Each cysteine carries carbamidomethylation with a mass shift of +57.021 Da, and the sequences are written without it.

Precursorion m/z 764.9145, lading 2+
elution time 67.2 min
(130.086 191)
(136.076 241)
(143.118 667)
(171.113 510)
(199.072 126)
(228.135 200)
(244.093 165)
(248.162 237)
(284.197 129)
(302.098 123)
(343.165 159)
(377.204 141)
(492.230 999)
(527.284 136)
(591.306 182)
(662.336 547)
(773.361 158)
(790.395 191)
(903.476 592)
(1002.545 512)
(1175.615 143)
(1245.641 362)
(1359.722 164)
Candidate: GLLNEVLQAVN(+0.98)ETK
Posterior probability: 99%
Modifications: deamidation on N11
Chemical formula: C66H113N17O24
Monoisotopic mass: 1527.8144 Da
Backbone bonds with an ion: 9 of 13
Taxon: Bacillus subtilis
Observed mass: 1527.814 Da
Fragment assignments: y4 492.23 | a2 143.12 | y8 903.48 | y6 662.34 | y9 1002.55 | b2 171.11 | y11 1245.64 | y2 248.16 | int LN 228.14 | y7 790.40 | y1-NH3 130.09 | int NE 244.09 | y3 377.20 | b5 527.28 | b3 284.20

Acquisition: The digesting enzyme was trypsin. MS/MS fragmentation: HCD.